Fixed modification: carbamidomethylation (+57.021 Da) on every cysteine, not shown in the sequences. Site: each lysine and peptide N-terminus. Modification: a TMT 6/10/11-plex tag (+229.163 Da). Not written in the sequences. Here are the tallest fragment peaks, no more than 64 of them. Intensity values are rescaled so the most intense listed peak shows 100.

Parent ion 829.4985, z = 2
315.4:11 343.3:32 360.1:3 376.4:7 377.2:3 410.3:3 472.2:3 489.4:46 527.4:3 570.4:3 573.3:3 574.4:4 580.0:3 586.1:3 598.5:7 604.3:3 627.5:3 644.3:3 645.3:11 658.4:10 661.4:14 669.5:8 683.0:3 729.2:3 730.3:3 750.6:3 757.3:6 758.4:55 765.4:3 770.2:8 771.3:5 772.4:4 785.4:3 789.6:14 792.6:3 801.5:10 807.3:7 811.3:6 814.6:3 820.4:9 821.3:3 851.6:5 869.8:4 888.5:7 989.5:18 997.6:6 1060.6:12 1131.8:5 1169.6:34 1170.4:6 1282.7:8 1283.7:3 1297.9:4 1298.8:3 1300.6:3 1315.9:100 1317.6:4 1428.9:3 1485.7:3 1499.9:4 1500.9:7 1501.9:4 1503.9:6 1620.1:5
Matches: {"LPSAATVQGDLK": "99%"}
Molecular formula: C68[13C]8H130N16[15N]2O22
Theoretical neutral mass: 1656.9816 Da
Intensity explained: 64%
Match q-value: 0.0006
Organism: Mus musculus
Measured neutral mass: 1656.982 Da
Stretches of unproven order: P2-S3
Ion assignments:
315.4 11 a1
343.3 32 b1
360.1 3 ?
376.4 7 y1
377.2 3 ?
410.3 3 ?
472.2 3 ?
489.4 46 y2
527.4 3 b3
570.4 3 a4
573.3 3 ?
574.4 4 ?
580.0 3 ?
586.1 3 ?
598.5 7 b4
604.3 3 y3
627.5 3 ?
644.3 3 y4-NH3
645.3 11 ?
658.4 10 y11(2+)
661.4 14 y4
669.5 8 b5
683.0 3 ?
729.2 3 ?
730.3 3 ?
750.6 3 ?
757.3 6 ?
758.4 55 ?
765.4 3 ?
770.2 8 ?
771.3 5 ?
772.4 4 ?
785.4 3 ?
789.6 14 y5
792.6 3 ?
801.5 10 ?
807.3 7 ?
811.3 6 ?
814.6 3 ?
820.4 9 prec-H2O(2+)
821.3 3 ?
851.6 5 b7-H2O
869.8 4 ?
888.5 7 y6
989.5 18 y7
997.6 6 b8
1060.6 12 y8
1131.8 5 y9
1169.6 34 b10
1170.4 6 b10 isotope
1282.7 8 b11
1283.7 3 b11 isotope
1297.9 4 y11-H2O
1298.8 3 ?
1300.6 3 ?
1315.9 100 y11
1317.6 4 ?
1428.9 3 ?
1485.7 3 ?
1499.9 4 ?
1500.9 7 ?
1501.9 4 ?
1503.9 6 ?
1620.1 5 ?

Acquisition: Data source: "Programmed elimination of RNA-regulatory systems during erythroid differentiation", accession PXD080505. The study covers Homo sapiens and Mus musculus. Peptides were produced with trypsin as the protease. The experiment used CID for fragmentation. Fragment tolerance: 0.5 m/z.